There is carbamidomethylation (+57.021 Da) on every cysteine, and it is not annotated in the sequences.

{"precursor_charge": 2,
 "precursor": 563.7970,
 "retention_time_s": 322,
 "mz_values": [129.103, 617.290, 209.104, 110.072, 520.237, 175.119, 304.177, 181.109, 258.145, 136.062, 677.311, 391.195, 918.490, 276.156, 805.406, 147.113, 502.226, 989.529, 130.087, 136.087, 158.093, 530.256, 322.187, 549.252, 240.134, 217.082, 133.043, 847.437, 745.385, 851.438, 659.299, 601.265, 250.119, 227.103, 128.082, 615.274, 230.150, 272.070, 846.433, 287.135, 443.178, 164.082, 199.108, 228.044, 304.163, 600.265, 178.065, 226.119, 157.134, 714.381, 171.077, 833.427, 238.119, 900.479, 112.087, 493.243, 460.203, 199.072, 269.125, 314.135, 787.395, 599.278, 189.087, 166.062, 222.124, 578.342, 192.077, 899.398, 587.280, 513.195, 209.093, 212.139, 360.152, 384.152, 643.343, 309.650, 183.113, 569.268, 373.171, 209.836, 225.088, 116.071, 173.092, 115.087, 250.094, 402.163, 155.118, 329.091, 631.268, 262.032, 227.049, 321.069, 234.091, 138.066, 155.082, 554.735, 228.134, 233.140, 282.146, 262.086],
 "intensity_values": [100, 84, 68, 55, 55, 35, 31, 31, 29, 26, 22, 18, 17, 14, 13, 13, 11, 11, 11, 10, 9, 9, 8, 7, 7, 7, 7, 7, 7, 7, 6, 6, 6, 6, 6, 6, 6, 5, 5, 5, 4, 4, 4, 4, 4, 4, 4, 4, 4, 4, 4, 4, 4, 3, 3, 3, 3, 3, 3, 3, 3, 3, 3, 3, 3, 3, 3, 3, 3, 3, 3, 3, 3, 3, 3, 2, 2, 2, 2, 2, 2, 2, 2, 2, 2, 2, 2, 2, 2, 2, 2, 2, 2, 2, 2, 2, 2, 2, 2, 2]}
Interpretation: HALKGAGTDEK (almost certain, 99%)
Chemical formula: C47H79N15O17; Theoretical neutral mass: 1125.5778 Da; Mass error: +1.4 ppm; Matched intensity: 48%; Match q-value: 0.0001; Source protein: Annexin A5 (Anxa5, P48036); Residues: 96-106
Peaks accounted for: 147.113 [y1]; 276.156 [y2]; 549.252 [y5]; 677.311 [y7]; 805.406 [y8]; 918.490 [y9]; 989.529 [y10]; 209.104 [b2]; 322.187 [b3]; 578.342 [b6]; 851.438 [b9]; 129.103 [y1-H2O]; 130.087 [y1-NH3]; 258.145 [y2-H2O]; 373.171 [y3-H2O]; 659.299 [y7-H2O]; 787.395 [y8-H2O]; 900.479 [y9-H2O]; 304.177 [b3-H2O]; 833.427 [b9-H2O]; 181.109 [a2]; 287.135 [int(GAGT)]; 110.072 [imm H]

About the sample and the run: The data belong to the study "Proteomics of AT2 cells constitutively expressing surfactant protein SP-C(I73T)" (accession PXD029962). The sample under study is from Mus musculus. Sample details: strain: C57BL/6J; material: isolated lung alveolar type 2 cells; genotype: Sftpc I73T knock-in with Emc3 deletion in AT2 cells (I73T/CreERT;Emc3 flox/flox). Proteins were subjected to digestion with trypsin. Instrument and fragmentation method: Q Exactive HF, HCD.